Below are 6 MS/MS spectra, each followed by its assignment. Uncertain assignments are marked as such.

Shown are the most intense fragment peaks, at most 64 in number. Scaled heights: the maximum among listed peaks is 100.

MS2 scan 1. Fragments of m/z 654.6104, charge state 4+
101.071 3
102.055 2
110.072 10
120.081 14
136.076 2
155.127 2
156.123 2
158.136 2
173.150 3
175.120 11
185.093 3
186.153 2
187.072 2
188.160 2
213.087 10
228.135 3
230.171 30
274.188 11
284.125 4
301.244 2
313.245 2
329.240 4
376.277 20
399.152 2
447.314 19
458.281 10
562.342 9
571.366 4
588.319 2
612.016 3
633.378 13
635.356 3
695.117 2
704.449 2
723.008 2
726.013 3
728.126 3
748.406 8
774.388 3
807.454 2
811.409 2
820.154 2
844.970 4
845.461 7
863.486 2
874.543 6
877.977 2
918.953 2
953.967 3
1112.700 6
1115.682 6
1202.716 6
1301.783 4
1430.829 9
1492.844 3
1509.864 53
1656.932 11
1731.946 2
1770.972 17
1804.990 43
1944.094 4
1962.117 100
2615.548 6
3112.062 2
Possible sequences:
  VELK[TMT6plex]GTVRPANDFNPDADAK[TMT6plex] [0.90]
Mods: a TMT 6/10/11-plex tag on K4 and a TMT 6/10/11-plex tag on K20
Chemical formula: C109[13C]8H189N29[15N]2O36
Cleavages seen: 9 of 19
Stretches of unproven order: V1-R8, P9-D12
Fragment matches:
102.055: imm E
120.081: imm F
230.171: whole tag
284.125: internal-PDA
376.277: y1
399.152: internal-PDAD
447.314: y2
562.342: y3
633.378: y4
748.406: y5
845.461: y6
1112.700: b8
1492.844: b12-NH3
1509.864: b12
1656.932: b13
1770.972: b14

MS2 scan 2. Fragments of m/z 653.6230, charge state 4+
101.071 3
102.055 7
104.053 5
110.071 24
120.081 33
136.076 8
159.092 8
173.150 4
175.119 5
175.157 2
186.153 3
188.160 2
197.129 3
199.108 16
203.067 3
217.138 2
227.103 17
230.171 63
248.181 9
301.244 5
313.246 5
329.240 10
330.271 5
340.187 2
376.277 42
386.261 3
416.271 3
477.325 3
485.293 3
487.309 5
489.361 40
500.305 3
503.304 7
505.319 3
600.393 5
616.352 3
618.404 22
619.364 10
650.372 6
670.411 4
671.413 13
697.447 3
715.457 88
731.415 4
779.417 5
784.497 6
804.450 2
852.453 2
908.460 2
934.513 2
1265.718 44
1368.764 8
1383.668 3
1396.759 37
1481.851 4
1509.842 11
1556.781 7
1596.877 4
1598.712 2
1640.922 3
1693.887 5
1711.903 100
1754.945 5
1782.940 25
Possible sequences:
  [TMT6plex]-VSSFEEK[TMT6plex]MISDAIPELK[TMT6plex] as its M+1 isotope [0.99]
Mods: a TMT 6/10/11-plex tag on the N-terminus, a TMT 6/10/11-plex tag on K7 and a TMT 6/10/11-plex tag on K17
Chemical formula: C109[13C]12H199N22[15N]3O35S
Cleavages seen: 16 of 16
Stretches of unproven order: none
Fragment matches:
102.055: imm E
104.053: imm M
120.081: imm F
199.108: internal-PE-CO
203.067: internal-SD
227.103: internal-PE
230.171: whole tag
301.244: a1
329.240: b1
340.187: internal-IPE
376.277: y1
416.271: b2
485.293: b3-H2O
487.309: internal-EK[TMT6plex]
489.361: y2
503.304: b3
600.393: y3-H2O
616.352: internal-EEK[TMT6plex]
618.404: y3
650.372: b4
697.447: y4-H2O
715.457: y4
779.417: b5
908.460: b6
1265.718: b7
1368.764: a8
1396.759: b8
1481.851: a9
1509.842: b9
1596.877: b10
1693.887: b11-H2O
1711.903: b11
1754.945: a12
1782.940: b12

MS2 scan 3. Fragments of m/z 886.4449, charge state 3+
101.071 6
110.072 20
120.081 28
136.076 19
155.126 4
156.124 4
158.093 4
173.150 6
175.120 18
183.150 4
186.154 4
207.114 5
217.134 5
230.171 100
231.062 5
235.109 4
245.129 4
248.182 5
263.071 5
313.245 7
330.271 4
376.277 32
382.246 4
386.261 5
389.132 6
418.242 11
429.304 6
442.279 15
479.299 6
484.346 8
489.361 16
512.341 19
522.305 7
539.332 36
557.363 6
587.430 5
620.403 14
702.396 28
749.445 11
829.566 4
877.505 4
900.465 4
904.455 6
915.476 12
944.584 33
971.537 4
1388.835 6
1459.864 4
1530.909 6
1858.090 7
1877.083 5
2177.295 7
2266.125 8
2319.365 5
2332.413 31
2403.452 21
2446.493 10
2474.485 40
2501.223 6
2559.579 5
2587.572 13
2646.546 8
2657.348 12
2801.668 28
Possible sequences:
  DDQGAAK[TMT6plex]PFTEEDFQEMIK[TMT6plex] [0.90]
Mods: a TMT 6/10/11-plex tag on K7 and a TMT 6/10/11-plex tag on K19
Chemical formula: C111[13C]8H183N25[15N]2O39S
Cleavages seen: 7 of 18
Stretches of unproven order: Q3-K7, P8-F14
Fragment matches:
101.071: imm Q
120.081: imm F
230.171: whole tag
231.062: b2
376.277: y1
489.361: y2
620.403: y3
749.445: y4
877.505: y5
915.476: b7

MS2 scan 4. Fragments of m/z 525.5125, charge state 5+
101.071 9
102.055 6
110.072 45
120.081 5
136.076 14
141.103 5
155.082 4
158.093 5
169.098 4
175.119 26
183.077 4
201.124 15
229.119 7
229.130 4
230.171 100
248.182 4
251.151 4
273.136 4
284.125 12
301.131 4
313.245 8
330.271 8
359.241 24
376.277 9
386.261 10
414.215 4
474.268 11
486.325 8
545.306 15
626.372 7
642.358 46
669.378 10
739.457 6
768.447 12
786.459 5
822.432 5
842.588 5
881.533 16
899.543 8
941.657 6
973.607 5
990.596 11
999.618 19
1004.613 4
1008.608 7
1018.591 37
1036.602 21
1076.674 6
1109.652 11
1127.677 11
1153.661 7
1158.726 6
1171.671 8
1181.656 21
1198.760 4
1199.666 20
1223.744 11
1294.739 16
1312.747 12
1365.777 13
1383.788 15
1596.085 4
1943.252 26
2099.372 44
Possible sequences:
  EAEK[TMT6plex]VLHYLAIQK[TMT6plex]PADLAR [0.99]
Mods: a TMT 6/10/11-plex tag on K4 and a TMT 6/10/11-plex tag on K13
Chemical formula: C114[13C]8H201N29[15N]2O32
Cleavages seen: 13 of 18
Stretches of unproven order: E1-V5, L17-A18
Fragment matches:
101.071: imm Q
102.055: a1
110.072: imm H
136.076: imm Y
141.103: internal-PA-CO
158.093: y1-NH3
169.098: internal-PA
175.119: y1
183.077: b2-H2O
201.124: internal-DL-CO
229.119: internal-DL
229.130: y2-NH3
230.171: whole tag
251.151: internal-LH
273.136: internal-HY-CO
284.125: internal-PAD
301.131: internal-HY
359.241: y3
414.215: internal-LHY
474.268: y4
486.325: internal-QK[TMT6plex]
545.306: y5
642.358: y6
669.378: b4-H2O
768.447: b5-H2O
786.459: b5
881.533: b6-H2O
899.543: b6
999.618: y7
1008.608: a7
1018.591: b7-H2O
1036.602: b7
1127.677: y8
1171.671: a8
1181.656: b8-H2O
1199.666: b8
1223.744: y9-NH3
1294.739: b9-H2O
1312.747: b9
1365.777: b10-H2O
1383.788: b10

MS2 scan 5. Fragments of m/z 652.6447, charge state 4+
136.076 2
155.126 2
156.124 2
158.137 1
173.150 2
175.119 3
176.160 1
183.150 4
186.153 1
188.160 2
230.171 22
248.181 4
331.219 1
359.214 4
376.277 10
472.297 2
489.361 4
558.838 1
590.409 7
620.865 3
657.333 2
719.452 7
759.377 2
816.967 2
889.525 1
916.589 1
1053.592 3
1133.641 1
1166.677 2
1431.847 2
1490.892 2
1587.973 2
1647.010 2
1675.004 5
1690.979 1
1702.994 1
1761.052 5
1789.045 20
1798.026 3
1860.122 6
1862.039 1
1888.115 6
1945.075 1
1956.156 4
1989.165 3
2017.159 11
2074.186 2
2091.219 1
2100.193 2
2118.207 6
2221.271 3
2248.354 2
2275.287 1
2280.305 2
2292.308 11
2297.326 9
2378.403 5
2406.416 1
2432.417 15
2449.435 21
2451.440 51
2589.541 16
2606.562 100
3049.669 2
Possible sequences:
  [TMT6plex]-ELSK[TMT6plex]AEK[TMT6plex]NSNVETLK[TMT6plex] as its M+1 isotope [0.99]
Mods: a TMT 6/10/11-plex tag on the N-terminus, a TMT 6/10/11-plex tag on K4, a TMT 6/10/11-plex tag on K7 and a TMT 6/10/11-plex tag on K15
Chemical formula: C103[13C]16H204N24[15N]4O35
Cleavages seen: 12 of 14
Stretches of unproven order: S3-K4, A5-E6
Fragment matches:
230.171: whole tag
331.219: a1
359.214: b1
376.277: y1
472.297: b2
489.361: y2
558.838: b6++
590.409: y3
719.452: y4
916.589: b4
1133.641: y8
1490.892: y9
1587.973: b8
1647.010: a9
1675.004: b9
1690.979: y11
1761.052: a10
1789.045: b10
1860.122: a11
1888.115: b11
1989.165: a12
2017.159: b12
2100.193: b13-H2O
2118.207: b13
2248.354: y14
2606.562: precursor

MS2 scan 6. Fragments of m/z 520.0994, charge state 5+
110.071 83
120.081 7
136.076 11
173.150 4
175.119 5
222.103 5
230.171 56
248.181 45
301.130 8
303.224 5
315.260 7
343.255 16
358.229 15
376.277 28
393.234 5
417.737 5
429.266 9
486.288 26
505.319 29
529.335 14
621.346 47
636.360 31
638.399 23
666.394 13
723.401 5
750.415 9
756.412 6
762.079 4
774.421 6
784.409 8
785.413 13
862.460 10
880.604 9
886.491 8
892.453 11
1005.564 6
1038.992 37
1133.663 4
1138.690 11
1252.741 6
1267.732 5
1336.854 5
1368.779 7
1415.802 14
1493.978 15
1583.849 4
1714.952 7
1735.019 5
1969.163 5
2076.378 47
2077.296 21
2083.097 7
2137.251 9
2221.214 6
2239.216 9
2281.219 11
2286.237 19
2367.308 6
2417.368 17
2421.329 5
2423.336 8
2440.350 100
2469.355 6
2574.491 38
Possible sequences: unidentified

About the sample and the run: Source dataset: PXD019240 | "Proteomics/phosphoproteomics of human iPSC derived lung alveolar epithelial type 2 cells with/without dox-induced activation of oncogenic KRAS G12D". Biological source: Homo sapiens. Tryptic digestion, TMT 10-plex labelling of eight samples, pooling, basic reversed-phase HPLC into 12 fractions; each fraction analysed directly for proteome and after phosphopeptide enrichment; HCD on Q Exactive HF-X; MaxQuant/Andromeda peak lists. Protein digestion was performed with trypsin. The instrument in this experiment was Q Exactive HF-X. Multiply charged fragments may be listed at their singly charged m/z, since the data were charge-deconvoluted.